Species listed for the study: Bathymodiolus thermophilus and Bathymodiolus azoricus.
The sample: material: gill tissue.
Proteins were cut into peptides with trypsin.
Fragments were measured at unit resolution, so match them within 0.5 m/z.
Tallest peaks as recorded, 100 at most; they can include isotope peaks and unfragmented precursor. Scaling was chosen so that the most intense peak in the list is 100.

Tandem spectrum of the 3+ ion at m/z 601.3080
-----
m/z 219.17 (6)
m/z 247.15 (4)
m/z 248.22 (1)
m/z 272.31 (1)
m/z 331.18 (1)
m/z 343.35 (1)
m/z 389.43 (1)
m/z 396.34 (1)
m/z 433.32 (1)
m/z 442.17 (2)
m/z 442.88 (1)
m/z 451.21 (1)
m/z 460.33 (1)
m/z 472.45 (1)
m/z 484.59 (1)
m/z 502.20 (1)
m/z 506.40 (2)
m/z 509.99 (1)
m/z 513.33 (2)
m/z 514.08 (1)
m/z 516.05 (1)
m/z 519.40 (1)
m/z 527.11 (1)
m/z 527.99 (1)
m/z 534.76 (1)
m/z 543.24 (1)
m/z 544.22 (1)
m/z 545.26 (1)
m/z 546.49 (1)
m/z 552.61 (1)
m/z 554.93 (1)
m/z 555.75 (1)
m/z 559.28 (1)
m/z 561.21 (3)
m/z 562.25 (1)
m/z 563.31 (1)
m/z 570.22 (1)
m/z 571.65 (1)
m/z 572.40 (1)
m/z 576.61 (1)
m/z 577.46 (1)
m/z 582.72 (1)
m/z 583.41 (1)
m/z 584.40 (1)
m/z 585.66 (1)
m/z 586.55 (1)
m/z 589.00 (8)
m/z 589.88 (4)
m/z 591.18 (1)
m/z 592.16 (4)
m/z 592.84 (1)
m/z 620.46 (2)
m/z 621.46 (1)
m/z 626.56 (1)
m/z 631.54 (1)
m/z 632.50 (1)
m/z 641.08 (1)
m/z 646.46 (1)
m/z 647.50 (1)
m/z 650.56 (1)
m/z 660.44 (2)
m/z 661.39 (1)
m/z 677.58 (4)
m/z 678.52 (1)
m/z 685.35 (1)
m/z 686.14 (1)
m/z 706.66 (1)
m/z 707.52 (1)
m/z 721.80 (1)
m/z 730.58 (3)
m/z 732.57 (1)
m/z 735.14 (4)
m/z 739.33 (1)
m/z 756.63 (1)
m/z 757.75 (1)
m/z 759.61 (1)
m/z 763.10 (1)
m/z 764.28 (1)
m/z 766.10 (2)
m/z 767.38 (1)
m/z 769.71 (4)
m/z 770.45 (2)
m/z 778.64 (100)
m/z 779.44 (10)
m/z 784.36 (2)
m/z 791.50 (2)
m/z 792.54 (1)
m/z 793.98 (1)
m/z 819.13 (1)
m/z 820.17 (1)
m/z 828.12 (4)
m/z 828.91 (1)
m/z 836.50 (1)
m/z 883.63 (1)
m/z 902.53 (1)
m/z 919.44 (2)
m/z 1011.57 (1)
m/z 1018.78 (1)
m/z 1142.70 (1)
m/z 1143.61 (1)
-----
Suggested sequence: FVSDNGGTQHIISDALK - very likely
Elemental formula: C78H124N22O27
Calculated mass: 1800.9006 Da
Mass error: +0.9 ppm
Bonds covered: 4 of 16
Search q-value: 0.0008
Measured neutral mass: 1800.902 Da
What each peak is:
  219.17 a2
  247.15 b2
  592.16 y11²⁺
  735.14 y14²⁺
  769.71 y15-H2O²⁺
  778.64 y15²⁺ or b8
  828.12 y16²⁺